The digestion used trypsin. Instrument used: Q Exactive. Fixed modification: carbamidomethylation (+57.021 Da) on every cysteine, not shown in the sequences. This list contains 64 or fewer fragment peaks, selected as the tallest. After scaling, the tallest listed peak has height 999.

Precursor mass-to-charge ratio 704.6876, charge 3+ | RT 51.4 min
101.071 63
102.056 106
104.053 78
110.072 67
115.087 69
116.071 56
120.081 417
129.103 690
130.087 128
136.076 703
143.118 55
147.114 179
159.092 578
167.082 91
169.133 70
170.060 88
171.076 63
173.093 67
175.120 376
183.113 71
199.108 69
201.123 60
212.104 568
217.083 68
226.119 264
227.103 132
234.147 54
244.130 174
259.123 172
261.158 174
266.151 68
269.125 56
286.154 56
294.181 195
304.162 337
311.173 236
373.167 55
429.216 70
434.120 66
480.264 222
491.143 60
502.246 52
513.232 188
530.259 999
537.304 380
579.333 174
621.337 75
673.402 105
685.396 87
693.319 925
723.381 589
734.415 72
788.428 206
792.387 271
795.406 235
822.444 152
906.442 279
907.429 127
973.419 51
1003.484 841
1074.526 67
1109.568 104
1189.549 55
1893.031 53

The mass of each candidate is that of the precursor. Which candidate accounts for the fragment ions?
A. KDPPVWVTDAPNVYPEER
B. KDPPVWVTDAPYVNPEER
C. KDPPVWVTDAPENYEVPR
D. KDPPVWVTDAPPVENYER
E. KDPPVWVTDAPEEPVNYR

Option A, KDPPVWVTDAPNVYPEER. Ion types: b and y; matched: 15 for A, 13 for B, 11 for C, 12 for D and 11 for E.

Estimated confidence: 0.99
Identified fragments: {"y1": 175.120, "y2": 304.162, "y4": 530.259, "y5": 693.319, "y6": 792.387, "y7": 906.442, "y8": 1003.484, "y8++": 502.246, "y9": 1074.526, "y10": 1189.549, "b2": 244.130, "b5": 537.304, "b6": 723.381, "b7": 822.444, "b10": 1109.568, "y2-H2O": 286.154, "y4-NH3": 513.232, "b2-H2O": 226.119, "b2-NH3": 227.103, "internal VT-H2O": 183.113, "internal VT": 201.123, "internal PN": 212.104, "internal TD": 217.083, "internal PPV": 294.181, "internal PNV": 311.173, "internal PPVW": 480.264, "internal PPVWV": 579.333, "E immonium": 102.056, "Y immonium": 136.076, "W immonium": 159.092}